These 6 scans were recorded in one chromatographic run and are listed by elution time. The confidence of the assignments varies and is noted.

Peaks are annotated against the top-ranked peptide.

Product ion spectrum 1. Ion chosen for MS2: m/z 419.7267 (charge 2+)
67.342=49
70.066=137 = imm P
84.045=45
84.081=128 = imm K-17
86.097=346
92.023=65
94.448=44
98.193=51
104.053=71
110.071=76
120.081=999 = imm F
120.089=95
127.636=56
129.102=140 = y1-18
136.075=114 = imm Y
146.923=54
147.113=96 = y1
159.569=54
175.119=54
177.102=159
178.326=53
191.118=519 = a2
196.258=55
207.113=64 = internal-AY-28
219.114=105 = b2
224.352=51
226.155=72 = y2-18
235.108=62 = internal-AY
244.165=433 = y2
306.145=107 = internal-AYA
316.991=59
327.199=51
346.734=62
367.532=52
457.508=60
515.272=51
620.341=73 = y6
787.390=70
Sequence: AFAYAAPK
Reliability: speculative

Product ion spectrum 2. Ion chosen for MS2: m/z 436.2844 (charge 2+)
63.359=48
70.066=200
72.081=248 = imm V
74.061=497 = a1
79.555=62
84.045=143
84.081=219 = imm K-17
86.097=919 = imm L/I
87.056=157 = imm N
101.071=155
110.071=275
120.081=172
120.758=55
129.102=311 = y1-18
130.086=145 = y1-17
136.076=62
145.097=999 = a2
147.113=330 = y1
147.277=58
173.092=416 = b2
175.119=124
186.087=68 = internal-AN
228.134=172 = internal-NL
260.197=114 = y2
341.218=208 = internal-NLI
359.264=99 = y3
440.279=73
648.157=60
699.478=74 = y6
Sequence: TANLIVIK
Reliability: fair

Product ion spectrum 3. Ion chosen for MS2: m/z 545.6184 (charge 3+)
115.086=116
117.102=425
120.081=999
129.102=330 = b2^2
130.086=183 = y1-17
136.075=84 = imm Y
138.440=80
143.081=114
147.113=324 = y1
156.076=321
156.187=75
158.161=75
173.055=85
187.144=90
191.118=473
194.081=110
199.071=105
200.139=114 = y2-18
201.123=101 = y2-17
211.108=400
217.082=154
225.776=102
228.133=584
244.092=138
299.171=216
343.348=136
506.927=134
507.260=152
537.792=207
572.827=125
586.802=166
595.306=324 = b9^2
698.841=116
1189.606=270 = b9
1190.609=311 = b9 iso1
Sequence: KKYSLNYYEDLAK
Reliability: tentative

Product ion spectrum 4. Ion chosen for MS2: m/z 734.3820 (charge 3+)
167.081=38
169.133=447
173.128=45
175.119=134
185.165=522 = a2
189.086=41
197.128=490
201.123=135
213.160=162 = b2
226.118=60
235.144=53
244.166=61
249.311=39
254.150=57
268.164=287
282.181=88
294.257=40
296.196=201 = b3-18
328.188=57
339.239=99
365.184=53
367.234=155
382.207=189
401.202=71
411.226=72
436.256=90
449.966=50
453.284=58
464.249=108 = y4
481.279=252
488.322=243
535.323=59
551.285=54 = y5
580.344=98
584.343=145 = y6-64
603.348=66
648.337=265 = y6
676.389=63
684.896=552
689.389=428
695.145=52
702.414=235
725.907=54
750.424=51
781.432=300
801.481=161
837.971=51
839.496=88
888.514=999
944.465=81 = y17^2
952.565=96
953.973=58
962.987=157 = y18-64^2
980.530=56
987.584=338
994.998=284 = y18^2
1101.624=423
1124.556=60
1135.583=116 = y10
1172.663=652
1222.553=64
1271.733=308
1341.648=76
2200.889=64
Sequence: LVTSSNDVLHSWTIPSM(+15.99)GIK
Reliability: good
Apparently also in the isolation window: VPVANVSVVDLTVR, 2+, precursor 734.43. Ions: 175.12: y1 | 197.13: b2 | 367.23: b4 | 481.28: b5 | 580.34: b6 | 603.35: y5 | 702.41: y6 | 801.48: y7 | 888.51: y8 | 987.58: y9 | 1101.62: y10 | 1172.66: y11 | 1271.73: y12

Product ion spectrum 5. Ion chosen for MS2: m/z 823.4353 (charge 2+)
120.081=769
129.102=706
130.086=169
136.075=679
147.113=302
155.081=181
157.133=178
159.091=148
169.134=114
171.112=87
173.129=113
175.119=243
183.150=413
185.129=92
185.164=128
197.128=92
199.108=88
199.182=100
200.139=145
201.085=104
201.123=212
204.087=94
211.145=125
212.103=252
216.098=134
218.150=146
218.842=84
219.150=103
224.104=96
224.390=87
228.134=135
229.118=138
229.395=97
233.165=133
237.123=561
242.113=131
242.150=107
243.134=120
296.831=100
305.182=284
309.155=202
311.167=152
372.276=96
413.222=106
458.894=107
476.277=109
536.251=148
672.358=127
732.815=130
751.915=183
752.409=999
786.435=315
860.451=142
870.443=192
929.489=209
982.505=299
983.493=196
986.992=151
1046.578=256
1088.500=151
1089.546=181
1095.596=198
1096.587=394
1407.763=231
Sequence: unknown

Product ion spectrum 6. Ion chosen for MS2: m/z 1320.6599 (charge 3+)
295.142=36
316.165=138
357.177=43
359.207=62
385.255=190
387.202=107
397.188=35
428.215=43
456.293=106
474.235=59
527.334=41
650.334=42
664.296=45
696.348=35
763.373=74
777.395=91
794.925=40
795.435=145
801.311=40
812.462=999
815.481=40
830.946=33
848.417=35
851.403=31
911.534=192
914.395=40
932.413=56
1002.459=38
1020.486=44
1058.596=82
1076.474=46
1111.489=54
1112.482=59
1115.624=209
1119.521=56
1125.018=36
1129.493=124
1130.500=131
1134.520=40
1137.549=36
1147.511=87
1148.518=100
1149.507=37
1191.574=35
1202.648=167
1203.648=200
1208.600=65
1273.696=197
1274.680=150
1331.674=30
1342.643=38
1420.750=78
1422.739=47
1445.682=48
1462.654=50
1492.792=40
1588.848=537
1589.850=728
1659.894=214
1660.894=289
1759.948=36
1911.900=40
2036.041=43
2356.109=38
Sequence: unassigned

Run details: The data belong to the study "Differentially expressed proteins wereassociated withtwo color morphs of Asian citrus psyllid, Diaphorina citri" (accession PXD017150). Sample source (organism): Diaphorina citri. Protease for the digest: trypsin. Instrument: Q Exactive.